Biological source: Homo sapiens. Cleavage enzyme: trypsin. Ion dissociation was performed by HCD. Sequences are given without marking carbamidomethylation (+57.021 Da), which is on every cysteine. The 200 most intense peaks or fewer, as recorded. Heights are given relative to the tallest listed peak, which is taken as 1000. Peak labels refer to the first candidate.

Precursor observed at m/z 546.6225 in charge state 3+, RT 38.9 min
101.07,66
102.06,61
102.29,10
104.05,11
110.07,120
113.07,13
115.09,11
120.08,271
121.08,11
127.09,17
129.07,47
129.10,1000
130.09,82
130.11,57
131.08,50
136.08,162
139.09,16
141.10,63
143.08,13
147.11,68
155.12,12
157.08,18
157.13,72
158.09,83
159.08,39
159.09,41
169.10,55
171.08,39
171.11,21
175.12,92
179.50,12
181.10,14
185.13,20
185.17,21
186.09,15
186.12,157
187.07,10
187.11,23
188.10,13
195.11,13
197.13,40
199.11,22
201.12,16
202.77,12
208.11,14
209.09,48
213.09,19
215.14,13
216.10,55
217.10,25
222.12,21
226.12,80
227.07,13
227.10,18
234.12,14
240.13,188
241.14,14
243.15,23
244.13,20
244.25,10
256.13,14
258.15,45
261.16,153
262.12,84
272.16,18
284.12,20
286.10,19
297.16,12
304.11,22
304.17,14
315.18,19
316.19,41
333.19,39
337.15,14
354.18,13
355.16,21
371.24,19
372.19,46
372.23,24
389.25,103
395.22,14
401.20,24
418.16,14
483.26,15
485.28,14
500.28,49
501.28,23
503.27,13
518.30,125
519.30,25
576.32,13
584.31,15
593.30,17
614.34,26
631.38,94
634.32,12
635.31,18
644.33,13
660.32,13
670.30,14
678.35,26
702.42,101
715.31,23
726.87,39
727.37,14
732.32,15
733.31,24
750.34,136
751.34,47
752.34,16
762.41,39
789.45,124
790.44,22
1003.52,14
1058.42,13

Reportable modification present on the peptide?
None to report.

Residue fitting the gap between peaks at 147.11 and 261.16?
Gap: 114.05 | Match: asparagine (N) | Residue mass: 114.04

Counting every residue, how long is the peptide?
15 residues.

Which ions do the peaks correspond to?
147.11	y1+
261.16	y2+
131.08	y2++
389.25	y3+
518.30	y4+
631.38	y5+
316.19	y5++
702.42	y6+
789.45	y7+
395.22	y7++
726.87	y13++
186.12	b2+
333.19	b3+
635.31	b6+
750.34	b7+
129.10	y1-H2O+
130.09	y1-NH3+
243.15	y2-H2O+
244.13	y2-NH3+
371.24	y3-H2O+
372.23	y3-NH3+
500.28	y4-H2O+
644.33	y12-H2O++
169.10	b2-NH3+
315.18	b3-H2O+
158.09	b3-H2O++
733.31	b7-NH3+
240.13	internal VSA-H2O
258.15	internal VSA
272.16	internal SAI
286.10	internal TSD-H2O
304.11	internal TSD
354.18	internal EKN-H2O
372.19	internal EKN
401.20	internal SAIE
418.16	internal NTSD
485.28	internal IEKN
102.06	immonium E
120.08	immonium F
121.08	immonium F iso1
130.11	y1-H2O+ iso1
241.14	internal VSA-H2O iso1
519.30	y4+ iso1
727.37	y13++ iso1
751.34	b7+ iso1
752.34	b7+ iso2
790.44	y7+ iso1

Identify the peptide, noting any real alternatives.
GKFNTSDVSAIEKNK (prob. 99%)

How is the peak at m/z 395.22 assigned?
You are looking at y7++ at m/z 395.22, which corresponds to the last 7 residues (SAIEKNK), charge 2+.

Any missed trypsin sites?
2 in total, after K2 and K13.

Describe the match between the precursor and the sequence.
The calculated m/z is 546.6213, so the error is +2.2 ppm.

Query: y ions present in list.
y1, y2, y3, y4, y5, y6, y7 and y13.